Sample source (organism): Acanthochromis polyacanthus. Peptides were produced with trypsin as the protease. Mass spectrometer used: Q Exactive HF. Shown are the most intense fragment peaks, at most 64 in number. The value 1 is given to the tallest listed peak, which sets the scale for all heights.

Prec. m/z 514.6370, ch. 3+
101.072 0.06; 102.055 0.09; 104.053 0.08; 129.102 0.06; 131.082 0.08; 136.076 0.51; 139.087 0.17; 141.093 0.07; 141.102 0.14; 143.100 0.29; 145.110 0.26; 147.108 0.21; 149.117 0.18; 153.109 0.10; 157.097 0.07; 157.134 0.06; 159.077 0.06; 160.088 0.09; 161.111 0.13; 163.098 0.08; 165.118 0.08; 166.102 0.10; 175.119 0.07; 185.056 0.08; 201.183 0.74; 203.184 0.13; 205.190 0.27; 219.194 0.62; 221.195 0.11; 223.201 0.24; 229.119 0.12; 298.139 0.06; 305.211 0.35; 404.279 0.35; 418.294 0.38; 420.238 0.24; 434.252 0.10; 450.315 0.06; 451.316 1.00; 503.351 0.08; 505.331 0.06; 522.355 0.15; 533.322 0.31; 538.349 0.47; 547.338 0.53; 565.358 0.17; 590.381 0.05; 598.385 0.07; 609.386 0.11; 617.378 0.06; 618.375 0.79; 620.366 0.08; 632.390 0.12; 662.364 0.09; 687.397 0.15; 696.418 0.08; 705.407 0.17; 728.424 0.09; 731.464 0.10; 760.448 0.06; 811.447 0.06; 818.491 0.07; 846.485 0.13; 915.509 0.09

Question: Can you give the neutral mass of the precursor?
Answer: Using (m/z − 1.00728) × 3, the mass is 1540.889 Da.

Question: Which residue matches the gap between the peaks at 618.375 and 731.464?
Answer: The spacing of 113.089 matches leucine or isoleucine (L/I), whose residue mass is 113.084.

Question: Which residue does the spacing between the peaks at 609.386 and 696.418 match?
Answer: Spacing 87.032 -> serine (S), residue mass 87.032.

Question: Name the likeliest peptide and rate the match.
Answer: (itraq8)-LEALDSASK(itraq8)
Confidence in the match: confident

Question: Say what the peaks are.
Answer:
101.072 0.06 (?); 102.055 0.09 (immonium E); 104.053 0.08 (?); 129.102 0.06 (?); 131.082 0.08 (?); 136.076 0.51 (?); 139.087 0.17 (?); 141.093 0.07 (?); 141.102 0.14 (?); 143.100 0.29 (?); 145.110 0.26 (?); 147.108 0.21 (?); 149.117 0.18 (?); 153.109 0.10 (?); 157.097 0.07 (?); 157.134 0.06 (?); 159.077 0.06 (?); 160.088 0.09 (?); 161.111 0.13 (?); 163.098 0.08 (?); 165.118 0.08 (?); 166.102 0.10 (?); 175.119 0.07 (?); 185.056 0.08 (?); 201.183 0.74 (?); 203.184 0.13 (?); 205.190 0.27 (?); 219.194 0.62 (?); 221.195 0.11 (?); 223.201 0.24 (?); 229.119 0.12 (?); 298.139 0.06 (?); 305.211 0.35 (intact tag); 404.279 0.35 (?); 418.294 0.38 (b1); 420.238 0.24 (?); 434.252 0.10 (?); 450.315 0.06 (?); 451.316 1.00 (y1); 503.351 0.08 (?); 505.331 0.06 (?); 522.355 0.15 (?); 533.322 0.31 (?); 538.349 0.47 (y2); 547.338 0.53 (b2); 565.358 0.17 (?); 590.381 0.05 (a3); 598.385 0.07 (?); 609.386 0.11 (y3); 617.378 0.06 (?); 618.375 0.79 (b3); 620.366 0.08 (?); 632.390 0.12 (?); 662.364 0.09 (?); 687.397 0.15 (?); 696.418 0.08 (y4); 705.407 0.17 (?); 728.424 0.09 (?); 731.464 0.10 (b4); 760.448 0.06 (?); 811.447 0.06 (y5); 818.491 0.07 (a5); 846.485 0.13 (b5); 915.509 0.09 (b6-18)

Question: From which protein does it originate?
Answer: Clathrin light chain (A0A3Q1F6X2), residues 106 to 114; the same sequence is also encoded elsewhere (other genes: 3).

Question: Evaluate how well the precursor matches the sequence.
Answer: We calculate m/z 514.6380, so the error is -2.0 ppm.

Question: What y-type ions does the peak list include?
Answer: y1, y2, y3, y4 and y5.

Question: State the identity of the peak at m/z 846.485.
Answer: The identity of the m/z 846.485 peak is b5: the first 5 residues (LEALD), charge 1+.